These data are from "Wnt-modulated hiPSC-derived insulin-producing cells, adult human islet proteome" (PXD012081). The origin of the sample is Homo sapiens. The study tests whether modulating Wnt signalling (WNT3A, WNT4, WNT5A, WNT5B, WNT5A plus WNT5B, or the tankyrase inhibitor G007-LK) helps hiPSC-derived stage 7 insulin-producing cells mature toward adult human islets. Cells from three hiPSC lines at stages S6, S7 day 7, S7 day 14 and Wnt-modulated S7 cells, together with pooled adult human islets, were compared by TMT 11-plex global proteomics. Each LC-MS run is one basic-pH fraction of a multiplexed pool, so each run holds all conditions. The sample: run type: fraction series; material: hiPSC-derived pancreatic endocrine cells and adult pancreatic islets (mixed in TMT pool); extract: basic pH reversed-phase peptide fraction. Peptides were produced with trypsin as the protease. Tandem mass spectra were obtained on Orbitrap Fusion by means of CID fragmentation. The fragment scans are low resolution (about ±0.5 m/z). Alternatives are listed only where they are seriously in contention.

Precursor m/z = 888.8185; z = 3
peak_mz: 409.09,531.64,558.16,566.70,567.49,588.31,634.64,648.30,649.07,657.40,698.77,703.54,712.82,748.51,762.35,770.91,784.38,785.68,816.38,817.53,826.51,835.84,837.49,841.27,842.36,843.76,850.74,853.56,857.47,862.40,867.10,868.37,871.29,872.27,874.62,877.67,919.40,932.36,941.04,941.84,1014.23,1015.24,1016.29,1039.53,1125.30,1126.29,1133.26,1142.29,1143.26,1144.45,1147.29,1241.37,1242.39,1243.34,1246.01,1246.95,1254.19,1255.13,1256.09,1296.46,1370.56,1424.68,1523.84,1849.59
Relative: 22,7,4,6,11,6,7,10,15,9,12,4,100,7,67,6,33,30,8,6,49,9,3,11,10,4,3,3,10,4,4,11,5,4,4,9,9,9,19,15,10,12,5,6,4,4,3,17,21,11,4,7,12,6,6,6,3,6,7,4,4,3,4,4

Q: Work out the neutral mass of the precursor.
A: The value is 2663.434 Da, the product of (m/z − 1.00728) and 3.

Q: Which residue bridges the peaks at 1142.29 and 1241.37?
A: Gap: 99.08 | Match: valine (V) | Residue mass: 99.07

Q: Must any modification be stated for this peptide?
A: Yes, modified as follows: a TMT 6/10/11-plex tag on the N-terminus and a TMT 6/10/11-plex tag on K2.

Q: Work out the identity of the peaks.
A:
784.38 → y(7)
1014.23 → y(9) +ET
1142.29 → y(10) +Q
1241.37 → y(11) +V
816.38 → b(3) +(tmt)-NK(tmt)D
409.09 → b(3)^2+
566.70 → b(7)^2+
648.30 → b(8)^2+ +Y
712.82 → b(9)^2+ +Q
762.35 → b(10)^2+ +V
941.04 → b(13)^2+ +QET
868.37 → y(8)-17
1125.30 → y(10)-17
932.36 → b(13)-17^2+ or b(13)-18^2+

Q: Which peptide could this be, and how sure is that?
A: (tmt)-NK(tmt)DGTSAYQVQETPVSQVVR
How sure: 99%
Alternatives: none in contention

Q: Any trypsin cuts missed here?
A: 1 found, after K2.